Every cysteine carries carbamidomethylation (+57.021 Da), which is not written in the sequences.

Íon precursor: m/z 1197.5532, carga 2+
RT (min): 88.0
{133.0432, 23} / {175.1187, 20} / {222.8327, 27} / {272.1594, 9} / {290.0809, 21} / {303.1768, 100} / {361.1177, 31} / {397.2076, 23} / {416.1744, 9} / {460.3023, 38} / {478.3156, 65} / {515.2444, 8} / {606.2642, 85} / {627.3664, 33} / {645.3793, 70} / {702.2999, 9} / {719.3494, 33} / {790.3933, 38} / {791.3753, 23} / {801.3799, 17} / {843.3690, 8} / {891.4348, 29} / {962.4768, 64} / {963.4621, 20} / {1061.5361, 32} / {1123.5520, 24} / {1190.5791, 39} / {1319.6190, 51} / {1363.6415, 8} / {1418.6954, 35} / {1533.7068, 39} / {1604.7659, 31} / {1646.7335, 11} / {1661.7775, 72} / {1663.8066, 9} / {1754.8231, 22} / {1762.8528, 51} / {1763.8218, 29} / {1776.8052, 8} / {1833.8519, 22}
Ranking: {"SALCEATGADVEEVATAIGMDQR": "firm, 99%"}
Modified residues: only the fixed ones
Theoretical neutral mass: 2393.0839 Da
Error: +3.3 ppm
Explained intensity: 61%
Ions assigned:
{133.0432, 23} <C(cam) immonium> / {175.1187, 20} <y1> / {222.8327, 27} <unassigned> / {272.1594, 9} <b3> / {290.0809, 21} <internal CE> / {303.1768, 100} <y2> / {361.1177, 31} <internal CEA> / {397.2076, 23} <unassigned> / {416.1744, 9} <unassigned> / {460.3023, 38} <unassigned> / {478.3156, 65} <unassigned> / {515.2444, 8} <unassigned> / {606.2642, 85} <y5> / {627.3664, 33} <unassigned> / {645.3793, 70} <unassigned> / {702.2999, 9} <unassigned> / {719.3494, 33} <y6> / {790.3933, 38} <y7> / {791.3753, 23} <unassigned> / {801.3799, 17} <unassigned> / {843.3690, 8} <b9-H2O> / {891.4348, 29} <y8> / {962.4768, 64} <y9> / {963.4621, 20} <unassigned> / {1061.5361, 32} <y10> / {1123.5520, 24} <unassigned> / {1190.5791, 39} <y11> / {1319.6190, 51} <y12> / {1363.6415, 8} <unassigned> / {1418.6954, 35} <y13> / {1533.7068, 39} <y14> / {1604.7659, 31} <y15> / {1646.7335, 11} <unassigned> / {1661.7775, 72} <y16> / {1663.8066, 9} <unassigned> / {1754.8231, 22} <unassigned> / {1762.8528, 51} <unassigned> / {1763.8218, 29} <unassigned> / {1776.8052, 8} <unassigned> / {1833.8519, 22} <y18>

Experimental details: Sample from Homo sapiens. Experimental condition: material: liver tissue; method: LC-MS/MS, Q Exactive HF. Peptides were fragmented with HCD.